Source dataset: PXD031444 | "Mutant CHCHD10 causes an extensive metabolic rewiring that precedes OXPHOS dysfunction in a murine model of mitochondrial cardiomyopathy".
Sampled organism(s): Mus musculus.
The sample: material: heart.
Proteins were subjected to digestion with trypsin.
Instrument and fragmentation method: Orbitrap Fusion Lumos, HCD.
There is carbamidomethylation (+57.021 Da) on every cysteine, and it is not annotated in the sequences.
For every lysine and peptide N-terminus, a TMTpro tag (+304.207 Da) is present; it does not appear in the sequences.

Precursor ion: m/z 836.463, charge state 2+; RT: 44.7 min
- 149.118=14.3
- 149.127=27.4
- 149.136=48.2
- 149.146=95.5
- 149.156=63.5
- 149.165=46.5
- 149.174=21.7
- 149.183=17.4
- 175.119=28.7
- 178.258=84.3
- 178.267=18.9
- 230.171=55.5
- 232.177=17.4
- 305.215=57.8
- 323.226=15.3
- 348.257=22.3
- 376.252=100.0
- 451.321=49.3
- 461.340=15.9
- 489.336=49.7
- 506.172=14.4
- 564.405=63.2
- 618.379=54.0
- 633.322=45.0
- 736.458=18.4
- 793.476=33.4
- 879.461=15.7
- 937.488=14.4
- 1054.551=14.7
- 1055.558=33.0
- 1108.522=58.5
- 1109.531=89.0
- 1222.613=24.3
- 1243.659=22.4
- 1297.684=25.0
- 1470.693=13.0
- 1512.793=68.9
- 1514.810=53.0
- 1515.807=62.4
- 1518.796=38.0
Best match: ALETCGGDLK
Estimated confidence: firm
Modifications: only the fixed ones
Calculated mass: 1670.9159 Da
Bonds covered: 7 of 9
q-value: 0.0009
Source protein: Elongation factor Ts, mitochondrial (Tsfm, Q9CZR8)
Residues: 66-75
Protein's organism: Mus musculus
Precursor neutral mass: 1670.911 Da
Order not shown by the fragments: T4-C5, G7-D8
Fragment assignments: [(451.321, "y1"), (564.405, "y2"), (736.458, "y4"), (793.476, "y5"), (1054.551, "y7"), (376.252, "b1"), (489.336, "b2"), (618.379, "b3"), (879.461, "b5"), (1108.522, "b8"), (348.257, "a1"), (461.340, "a2"), (305.215, "cleaved tag")]